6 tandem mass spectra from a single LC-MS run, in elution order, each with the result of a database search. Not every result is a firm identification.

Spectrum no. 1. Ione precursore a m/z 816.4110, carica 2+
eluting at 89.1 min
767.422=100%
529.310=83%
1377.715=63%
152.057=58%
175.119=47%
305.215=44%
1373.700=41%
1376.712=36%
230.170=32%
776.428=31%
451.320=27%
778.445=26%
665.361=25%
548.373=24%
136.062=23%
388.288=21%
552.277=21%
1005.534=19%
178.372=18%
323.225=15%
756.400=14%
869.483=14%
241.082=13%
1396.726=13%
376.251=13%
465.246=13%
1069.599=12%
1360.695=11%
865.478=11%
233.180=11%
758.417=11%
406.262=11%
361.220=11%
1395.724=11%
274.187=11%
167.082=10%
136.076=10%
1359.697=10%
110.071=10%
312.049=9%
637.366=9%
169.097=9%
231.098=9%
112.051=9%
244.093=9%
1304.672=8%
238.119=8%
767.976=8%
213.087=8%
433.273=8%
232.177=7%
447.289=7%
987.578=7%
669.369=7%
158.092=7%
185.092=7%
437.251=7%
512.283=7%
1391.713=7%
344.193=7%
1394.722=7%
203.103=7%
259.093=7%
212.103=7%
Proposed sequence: (+304.21)-C(+57.02)SLLSAS(+79.97)PASVR
Posterior probability: 99%
PTMs: a TMTpro tag on the N-terminus, carbamidomethylation on C1 and phosphorylation on S7
Chemical formula: C59[13C]7H116N17[15N]2O24PS
Error: -0.0 ppm
Matched intensity: 42%
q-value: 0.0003
Source protein: NHS-like protein 3 (Nhsl3, A2A7S8)
Protein's organism: Mus musculus
Annotation:
767.422=100% <precursor-H3PO4²⁺>
529.310=83% <y(5)>
1377.715=63% <unassigned>
152.057=58% <unassigned>
175.119=47% <y(1)>
305.215=44% <cleaved tag>
1373.700=41% <unassigned>
1376.712=36% <unassigned>
230.170=32% <unassigned>
776.428=31% <unassigned>
451.320=27% <unassigned>
778.445=26% <b(4)>
665.361=25% <b(3)>
548.373=24% <unassigned>
136.062=23% <unassigned>
388.288=21% <unassigned>
552.277=21% <b(2)>
1005.534=19% <b(7)-H3PO4>
178.372=18% <unassigned>
323.225=15% <unassigned>
756.400=14% <y(8)-H3PO4>
869.483=14% <y(9)-H3PO4>
241.082=13% <unassigned>
1396.726=13% <unassigned>
376.251=13% <unassigned>
465.246=13% <b(1)>
1069.599=12% <y(11)-H3PO4>
1360.695=11% <unassigned>
865.478=11% <b(5)>
233.180=11% <unassigned>
758.417=11% <unassigned>
406.262=11% <unassigned>
361.220=11% <y(3)>
1395.724=11% <unassigned>
274.187=11% <y(2)>
167.082=10% <unassigned>
136.076=10% <unassigned>
1359.697=10% <unassigned>
110.071=10% <unassigned>
312.049=9% <unassigned>
637.366=9% <a(3)>
169.097=9% <unassigned>
231.098=9% <unassigned>
112.051=9% <unassigned>
244.093=9% <unassigned>
1304.672=8% <unassigned>
238.119=8% <unassigned>
767.976=8% <unassigned>
213.087=8% <unassigned>
433.273=8% <unassigned>
232.177=7% <unassigned>
447.289=7% <unassigned>
987.578=7% <unassigned>
669.369=7% <y(7)-H3PO4>
158.092=7% <y(1)-NH3>
185.092=7% <unassigned>
437.251=7% <a(1)>
512.283=7% <y(5)-NH3>
1391.713=7% <unassigned>
344.193=7% <y(3)-NH3>
1394.722=7% <unassigned>
203.103=7% <unassigned>
259.093=7% <unassigned>
212.103=7% <unassigned>

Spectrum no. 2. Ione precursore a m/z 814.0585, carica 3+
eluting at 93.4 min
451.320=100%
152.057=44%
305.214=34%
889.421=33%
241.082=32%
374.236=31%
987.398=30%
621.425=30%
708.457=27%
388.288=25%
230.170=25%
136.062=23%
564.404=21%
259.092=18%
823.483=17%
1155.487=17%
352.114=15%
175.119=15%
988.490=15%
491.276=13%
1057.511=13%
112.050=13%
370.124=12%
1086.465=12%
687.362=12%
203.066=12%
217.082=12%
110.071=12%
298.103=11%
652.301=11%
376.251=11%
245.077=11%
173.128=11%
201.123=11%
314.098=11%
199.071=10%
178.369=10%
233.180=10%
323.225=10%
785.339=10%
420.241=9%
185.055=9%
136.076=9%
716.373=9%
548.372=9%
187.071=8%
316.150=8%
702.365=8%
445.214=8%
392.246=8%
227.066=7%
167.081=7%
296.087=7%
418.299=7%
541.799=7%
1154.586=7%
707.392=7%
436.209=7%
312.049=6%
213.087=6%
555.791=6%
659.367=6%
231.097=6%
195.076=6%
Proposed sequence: (+304.21)-S(+79.97)PTDSDVSLDSEDSGLK(+304.21)
Posterior probability: 80%
Close rivals: (+304.21)-SPT(+79.97)DSDVSLDSEDSGLK(+304.21) 15%
The peaks do not settle the modification site.
Annotation for the leading candidate:
451.320=100% <y(1)>
152.057=44% <unassigned>
305.214=34% <cleaved tag>
889.421=33% <b(6)-H3PO4>
241.082=32% <unassigned>
374.236=31% <unassigned>
987.398=30% <b(6)>
621.425=30% <y(3)>
708.457=27% <y(4)>
388.288=25% <unassigned>
230.170=25% <unassigned>
136.062=23% <unassigned>
564.404=21% <y(2)>
259.092=18% <unassigned>
823.483=17% <y(5)>
1155.487=17% <b(8)-H2O>
352.114=15% <unassigned>
175.119=15% <unassigned>
988.490=15% <b(7)-H3PO4>
491.276=13% <unassigned>
1057.511=13% <unassigned>
112.050=13% <unassigned>
370.124=12% <unassigned>
1086.465=12% <b(7)>
687.362=12% <b(4)-H3PO4>
203.066=12% <unassigned>
217.082=12% <unassigned>
110.071=12% <unassigned>
298.103=11% <unassigned>
652.301=11% <b(3)-H2O>
376.251=11% <unassigned>
245.077=11% <unassigned>
173.128=11% <unassigned>
201.123=11% <unassigned>
314.098=11% <unassigned>
199.071=10% <unassigned>
178.369=10% <unassigned>
233.180=10% <unassigned>
323.225=10% <unassigned>
785.339=10% <b(4)>
420.241=9% <unassigned>
185.055=9% <unassigned>
136.076=9% <unassigned>
716.373=9% <unassigned>
548.372=9% <unassigned>
187.071=8% <unassigned>
316.150=8% <internal SLD>
702.365=8% <unassigned>
445.214=8% <unassigned>
392.246=8% <unassigned>
227.066=7% <unassigned>
167.081=7% <unassigned>
296.087=7% <unassigned>
418.299=7% <unassigned>
541.799=7% <unassigned>
1154.586=7% <y(8)>
707.392=7% <unassigned>
436.209=7% <unassigned>
312.049=6% <unassigned>
213.087=6% <unassigned>
555.791=6% <unassigned>
659.367=6% <unassigned>
231.097=6% <unassigned>
195.076=6% <unassigned>

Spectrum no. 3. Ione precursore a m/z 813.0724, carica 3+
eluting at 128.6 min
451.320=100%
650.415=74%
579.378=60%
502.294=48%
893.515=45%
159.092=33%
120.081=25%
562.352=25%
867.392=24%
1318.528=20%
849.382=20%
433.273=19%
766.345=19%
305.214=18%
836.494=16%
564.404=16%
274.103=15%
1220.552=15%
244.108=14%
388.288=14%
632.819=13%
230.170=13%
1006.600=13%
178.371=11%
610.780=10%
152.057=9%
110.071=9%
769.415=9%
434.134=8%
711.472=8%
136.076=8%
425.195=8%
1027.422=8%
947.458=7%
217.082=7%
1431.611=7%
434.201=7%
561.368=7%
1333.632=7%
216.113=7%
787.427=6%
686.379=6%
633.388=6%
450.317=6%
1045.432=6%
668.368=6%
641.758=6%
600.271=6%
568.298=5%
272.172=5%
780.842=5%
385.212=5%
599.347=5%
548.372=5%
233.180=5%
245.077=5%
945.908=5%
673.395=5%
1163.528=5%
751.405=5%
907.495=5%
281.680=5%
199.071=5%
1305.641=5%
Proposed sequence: (+304.21)-QS(+79.97)PSTC(+57.02)SEGLLGWAQK(+304.21)
Posterior probability: 99%
PTMs: a TMTpro tag on the N-terminus, phosphorylation on S2, carbamidomethylation on C6 and a TMTpro tag on K16
Chemical formula: C90[13C]14H168N23[15N]4O35PS
Error: -2.1 ppm
Matched intensity: 72%
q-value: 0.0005
Source protein: 182 kDa tankyrase-1-binding protein (Tnks1bp1, P58871)
Protein's organism: Mus musculus
Annotation:
451.320=100% <y(1)>
650.415=74% <y(3)>
579.378=60% <y(2)>
502.294=48% <b(2)-H3PO4>
893.515=45% <y(5)>
159.092=33% <imm(W)>
120.081=25% <unassigned>
562.352=25% <y(2)-NH3>
867.392=24% <b(5)-H2O>
1318.528=20% <b(9)>
849.382=20% <unassigned>
433.273=19% <b(1)>
766.345=19% <b(4)-H2O>
305.214=18% <cleaved tag>
836.494=16% <y(4)>
564.404=16% <unassigned>
274.103=15% <internal SEG>
1220.552=15% <b(9)-H3PO4>
244.108=14% <internal GW>
388.288=14% <unassigned>
632.819=13% <unassigned>
230.170=13% <unassigned>
1006.600=13% <y(6)>
178.371=11% <unassigned>
610.780=10% <unassigned>
152.057=9% <unassigned>
110.071=9% <unassigned>
769.415=9% <unassigned>
434.134=8% <internal C(+57.02)SEG>
711.472=8% <unassigned>
136.076=8% <unassigned>
425.195=8% <unassigned>
1027.422=8% <b(6)-H2O>
947.458=7% <b(6)-H3PO4>
217.082=7% <internal SE>
1431.611=7% <b(10)>
434.201=7% <unassigned>
561.368=7% <y(2)-H2O>
1333.632=7% <b(10)-H3PO4>
216.113=7% <internal GW-CO>
787.427=6% <b(5)-H3PO4>
686.379=6% <b(4)-H3PO4>
633.388=6% <y(3)-NH3>
450.317=6% <unassigned>
1045.432=6% <b(6)>
668.368=6% <unassigned>
641.758=6% <unassigned>
600.271=6% <b(2)>
568.298=5% <unassigned>
272.172=5% <unassigned>
780.842=5% <unassigned>
385.212=5% <unassigned>
599.347=5% <b(3)-H3PO4>
548.372=5% <unassigned>
233.180=5% <unassigned>
245.077=5% <unassigned>
945.908=5% <unassigned>
673.395=5% <unassigned>
1163.528=5% <b(8)-H3PO4>
751.405=5% <unassigned>
907.495=5% <unassigned>
281.680=5% <y(2)-NH3²⁺>
199.071=5% <internal SE-H2O>
1305.641=5% <unassigned>

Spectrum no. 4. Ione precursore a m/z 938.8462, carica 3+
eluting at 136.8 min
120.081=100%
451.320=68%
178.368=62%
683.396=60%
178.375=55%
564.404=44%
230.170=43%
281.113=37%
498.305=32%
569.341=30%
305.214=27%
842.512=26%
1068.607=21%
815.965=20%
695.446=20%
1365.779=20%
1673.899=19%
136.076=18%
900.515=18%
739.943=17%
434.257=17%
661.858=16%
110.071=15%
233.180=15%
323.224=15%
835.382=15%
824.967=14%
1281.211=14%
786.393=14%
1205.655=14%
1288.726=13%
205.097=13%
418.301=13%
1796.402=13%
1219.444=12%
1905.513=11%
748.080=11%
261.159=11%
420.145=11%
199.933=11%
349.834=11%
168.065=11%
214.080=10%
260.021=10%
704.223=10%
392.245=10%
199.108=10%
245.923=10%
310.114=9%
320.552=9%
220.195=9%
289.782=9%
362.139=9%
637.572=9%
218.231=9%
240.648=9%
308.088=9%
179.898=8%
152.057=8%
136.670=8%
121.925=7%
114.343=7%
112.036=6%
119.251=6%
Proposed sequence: (+304.21)-EGVK(+304.21)DIDITS(+79.97)PEFMIK(+304.21)
Posterior probability: 85%
Close rivals: (+304.21)-EGVK(+304.21)DIDIT(+79.97)SPEFMIK(+304.21) 15%
The peaks do not settle the modification site.
PTMs: a TMTpro tag on the N-terminus, a TMTpro tag on K4, phosphorylation on S10 and a TMTpro tag on K16
Chemical formula: C105[13C]21H208N21[15N]6O39PS
Error: +2.1 ppm
Matched intensity: 38%
Source protein: AHNAK nucleoprotein (Ahnak, E9Q616)
Protein's organism: Mus musculus
Annotation for the leading candidate:
120.081=100% <imm(F)>
451.320=68% <y(1)>
178.368=62% <unassigned>
683.396=60% <b(7)²⁺>
178.375=55% <unassigned>
564.404=44% <y(2)>
230.170=43% <unassigned>
281.113=37% <unassigned>
498.305=32% <unassigned>
569.341=30% <b(5)²⁺>
305.214=27% <cleaved tag>
842.512=26% <y(4)>
1068.607=21% <y(6)>
815.965=20% <unassigned>
695.446=20% <y(3)>
1365.779=20% <b(7)>
1673.899=19% <unassigned>
136.076=18% <unassigned>
900.515=18% <unassigned>
739.943=17% <b(8)²⁺>
434.257=17% <b(1)>
661.858=16% <unassigned>
110.071=15% <unassigned>
233.180=15% <unassigned>
323.224=15% <unassigned>
835.382=15% <unassigned>
824.967=14% <b(10)-H3PO4²⁺>
1281.211=14% <unassigned>
786.393=14% <unassigned>
1205.655=14% <unassigned>
1288.726=13% <unassigned>
205.097=13% <unassigned>
418.301=13% <unassigned>
1796.402=13% <unassigned>
1219.444=12% <unassigned>
1905.513=11% <unassigned>
748.080=11% <unassigned>
261.159=11% <unassigned>
420.145=11% <unassigned>
199.933=11% <unassigned>
349.834=11% <unassigned>
168.065=11% <unassigned>
214.080=10% <unassigned>
260.021=10% <unassigned>
704.223=10% <unassigned>
392.245=10% <unassigned>
199.108=10% <unassigned>
245.923=10% <unassigned>
310.114=9% <unassigned>
320.552=9% <unassigned>
220.195=9% <unassigned>
289.782=9% <unassigned>
362.139=9% <unassigned>
637.572=9% <unassigned>
218.231=9% <unassigned>
240.648=9% <unassigned>
308.088=9% <unassigned>
179.898=8% <unassigned>
152.057=8% <unassigned>
136.670=8% <unassigned>
121.925=7% <unassigned>
114.343=7% <unassigned>
112.036=6% <unassigned>
119.251=6% <unassigned>

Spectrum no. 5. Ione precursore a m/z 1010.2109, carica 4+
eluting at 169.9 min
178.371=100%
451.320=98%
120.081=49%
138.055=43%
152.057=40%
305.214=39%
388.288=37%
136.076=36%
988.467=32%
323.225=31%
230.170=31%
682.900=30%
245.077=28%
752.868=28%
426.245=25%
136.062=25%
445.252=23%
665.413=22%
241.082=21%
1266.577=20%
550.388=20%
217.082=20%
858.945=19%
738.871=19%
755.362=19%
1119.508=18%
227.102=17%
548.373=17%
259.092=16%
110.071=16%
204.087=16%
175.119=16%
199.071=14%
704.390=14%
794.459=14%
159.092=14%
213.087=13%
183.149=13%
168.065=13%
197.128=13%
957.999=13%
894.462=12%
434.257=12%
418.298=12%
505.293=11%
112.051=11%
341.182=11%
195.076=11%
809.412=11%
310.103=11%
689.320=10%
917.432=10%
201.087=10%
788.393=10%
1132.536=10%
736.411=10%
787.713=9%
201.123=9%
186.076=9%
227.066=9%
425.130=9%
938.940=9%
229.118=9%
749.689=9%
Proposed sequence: (+304.21)-QQFHSK(+304.21)PADS(+79.97)DSDDDPLEAFMAEVEDQAAR
Posterior probability: 45%
Close rivals: (+304.21)-QQFHSK(+304.21)PADSDS(+79.97)DDDPLEAFMAEVEDQAAR 40%; (+304.21)-QQFHS(+79.97)K(+304.21)PADSDSDDDPLEAFMAEVEDQAAR 5%
The peaks do not settle the modification site.
Source protein: ATP-dependent RNA helicase DDX42 (Ddx42, Q810A7)
Protein's organism: Mus musculus
Annotation for the leading candidate:
178.371=100% <unassigned>
451.320=98% <unassigned>
120.081=49% <imm(F)>
138.055=43% <unassigned>
152.057=40% <unassigned>
305.214=39% <cleaved tag>
388.288=37% <unassigned>
136.076=36% <unassigned>
988.467=32% <y(9)>
323.225=31% <unassigned>
230.170=31% <unassigned>
682.900=30% <b(6)²⁺>
245.077=28% <unassigned>
752.868=28% <unassigned>
426.245=25% <unassigned>
136.062=25% <unassigned>
445.252=23% <y(4)>
665.413=22% <unassigned>
241.082=21% <unassigned>
1266.577=20% <y(11)>
550.388=20% <unassigned>
217.082=20% <unassigned>
858.945=19% <unassigned>
738.871=19% <unassigned>
755.362=19% <unassigned>
1119.508=18% <y(10)>
227.102=17% <unassigned>
548.373=17% <unassigned>
259.092=16% <unassigned>
110.071=16% <imm(H)>
204.087=16% <unassigned>
175.119=16% <y(1)>
199.071=14% <unassigned>
704.390=14% <unassigned>
794.459=14% <unassigned>
159.092=14% <unassigned>
213.087=13% <unassigned>
183.149=13% <unassigned>
168.065=13% <unassigned>
197.128=13% <unassigned>
957.999=13% <unassigned>
894.462=12% <unassigned>
434.257=12% <unassigned>
418.298=12% <unassigned>
505.293=11% <unassigned>
112.051=11% <unassigned>
341.182=11% <unassigned>
195.076=11% <unassigned>
809.412=11% <unassigned>
310.103=11% <unassigned>
689.320=10% <y(6)>
917.432=10% <y(8)>
201.087=10% <unassigned>
788.393=10% <y(7)>
1132.536=10% <b(15)-H3PO4²⁺>
736.411=10% <unassigned>
787.713=9% <unassigned>
201.123=9% <unassigned>
186.076=9% <unassigned>
227.066=9% <unassigned>
425.130=9% <unassigned>
938.940=9% <unassigned>
229.118=9% <unassigned>
749.689=9% <unassigned>

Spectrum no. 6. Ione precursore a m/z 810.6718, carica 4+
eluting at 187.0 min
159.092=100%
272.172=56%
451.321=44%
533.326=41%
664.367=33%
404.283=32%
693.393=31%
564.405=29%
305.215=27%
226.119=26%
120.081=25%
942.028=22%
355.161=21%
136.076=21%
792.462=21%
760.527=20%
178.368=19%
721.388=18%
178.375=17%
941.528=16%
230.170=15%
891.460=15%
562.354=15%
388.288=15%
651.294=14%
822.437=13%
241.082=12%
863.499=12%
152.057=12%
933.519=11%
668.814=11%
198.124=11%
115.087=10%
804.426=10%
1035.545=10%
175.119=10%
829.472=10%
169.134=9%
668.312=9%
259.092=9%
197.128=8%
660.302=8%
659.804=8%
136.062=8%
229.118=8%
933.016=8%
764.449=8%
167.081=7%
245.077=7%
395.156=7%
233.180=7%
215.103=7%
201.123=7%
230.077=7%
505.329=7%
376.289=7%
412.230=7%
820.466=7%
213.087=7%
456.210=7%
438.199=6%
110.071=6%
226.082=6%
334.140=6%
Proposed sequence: (+304.21)-TVGMVAGDEESYEVFADLFDPVIK(+304.21)
Posterior probability: 90%
PTMs: a TMTpro tag on the N-terminus and a TMTpro tag on K24
Chemical formula: C135[13C]14H229N27[15N]4O46S
Error: -0.7 ppm
Matched intensity: 26%
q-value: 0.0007
Source protein: Creatine kinase S-type, mitochondrial (Ckmt2, Q6P8J7)
Protein's organism: Mus musculus
Annotation:
159.092=100% <unassigned>
272.172=56% <unassigned>
451.321=44% <y(1)>
533.326=41% <unassigned>
664.367=33% <unassigned>
404.283=32% <unassigned>
693.393=31% <b(4)>
564.405=29% <y(2)>
305.215=27% <cleaved tag>
226.119=26% <unassigned>
120.081=25% <imm(F)>
942.028=22% <unassigned>
355.161=21% <unassigned>
136.076=21% <imm(Y)>
792.462=21% <b(5)>
760.527=20% <y(4)>
178.368=19% <unassigned>
721.388=18% <unassigned>
178.375=17% <unassigned>
941.528=16% <unassigned>
230.170=15% <unassigned>
891.460=15% <unassigned>
562.354=15% <b(3)>
388.288=15% <unassigned>
651.294=14% <unassigned>
822.437=13% <unassigned>
241.082=12% <unassigned>
863.499=12% <b(6)>
152.057=12% <unassigned>
933.519=11% <unassigned>
668.814=11% <unassigned>
198.124=11% <unassigned>
115.087=10% <unassigned>
804.426=10% <unassigned>
1035.545=10% <b(8)>
175.119=10% <unassigned>
829.472=10% <unassigned>
169.134=9% <unassigned>
668.312=9% <unassigned>
259.092=9% <unassigned>
197.128=8% <unassigned>
660.302=8% <unassigned>
659.804=8% <unassigned>
136.062=8% <unassigned>
229.118=8% <unassigned>
933.016=8% <unassigned>
764.449=8% <unassigned>
167.081=7% <unassigned>
245.077=7% <unassigned>
395.156=7% <unassigned>
233.180=7% <unassigned>
215.103=7% <unassigned>
201.123=7% <unassigned>
230.077=7% <unassigned>
505.329=7% <b(2)>
376.289=7% <unassigned>
412.230=7% <unassigned>
820.466=7% <unassigned>
213.087=7% <unassigned>
456.210=7% <unassigned>
438.199=6% <unassigned>
110.071=6% <unassigned>
226.082=6% <unassigned>
334.140=6% <internal FAD>

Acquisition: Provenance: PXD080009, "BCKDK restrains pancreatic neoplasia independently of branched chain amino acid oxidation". The sample derives from Mus musculus. Conditions of this sample: material: pancreas tissue; extract: phosphopeptide enrichment (Fe-NTA). enzyme=trypsin. Measured on Orbitrap Fusion Lumos (HCD).